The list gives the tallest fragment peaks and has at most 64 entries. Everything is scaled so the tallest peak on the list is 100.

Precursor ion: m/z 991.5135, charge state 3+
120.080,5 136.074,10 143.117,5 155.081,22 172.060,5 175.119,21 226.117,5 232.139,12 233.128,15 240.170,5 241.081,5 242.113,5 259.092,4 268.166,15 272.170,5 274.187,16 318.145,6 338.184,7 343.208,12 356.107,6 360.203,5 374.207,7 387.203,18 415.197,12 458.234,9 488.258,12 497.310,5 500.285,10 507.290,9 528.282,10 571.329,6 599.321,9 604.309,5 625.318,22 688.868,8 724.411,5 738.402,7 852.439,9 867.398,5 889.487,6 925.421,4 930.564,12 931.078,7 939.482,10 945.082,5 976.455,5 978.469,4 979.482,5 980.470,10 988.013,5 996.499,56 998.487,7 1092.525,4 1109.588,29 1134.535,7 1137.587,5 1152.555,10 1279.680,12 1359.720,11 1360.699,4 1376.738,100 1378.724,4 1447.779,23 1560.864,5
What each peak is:
- 175.12: y1
- 232.14: y2
- 360.20: y3
- 488.26: y4
- 625.32: y5
- 738.40: y6
- 852.44: y7
- 939.48: y8
- 996.50: y9
- 1109.59: y10
- 1279.68: y12
- 1376.74: y13
- 688.87: y13++
- 1447.78: y14
- 1560.86: y15
- 988.01: y19++
- 998.49: b10
- 1152.56: b12
- 978.47: y9-H2O
- 979.48: y9-NH3
- 1359.72: y13-NH3
- 507.29: b6-H2O
- 980.47: b10-H2O
- 1134.54: b12-H2O
- 143.12: a2
- 155.08: internal GP
- 226.12: internal QP
- 242.11: internal GPS
- 268.17: internal LGP
- 318.15: internal GPY
- 374.21: internal PYL
- 415.20: internal PGPY
- 528.28: internal PGPYL
- 599.32: internal PGPYLA
- 136.07: Imm-Y
Candidates: {"GLGPSLTEDQPGPYLAPGLLGSNIHQQGR": "near certain"}
Mods: none | Formula: C130H206N38O42 | Calculated monoisotopic mass: 2971.5152 Da | Intensity explained: 71% | Bonds covered: 16 of 28 | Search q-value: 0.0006 | From protein: Bcl2-associated agonist of cell death (Bad, Q61337) | Protein positions: 63-91 | Protein's organism: Mus musculus

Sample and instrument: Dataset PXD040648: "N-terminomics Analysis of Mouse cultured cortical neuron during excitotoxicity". Sample species: Mus musculus. Recorded for this sample: strain: C57BL/6; material: primary cortical neurons (embryonic, 7 days in vitro); medium: neurobasal medium with B27; extract: N-terminal peptide enrichment (TAILS); fraction: fraction 1. Peptides were generated by digestion with trypsin. Mass spectrometer: LTQ Orbitrap. Fragmentation method: HCD.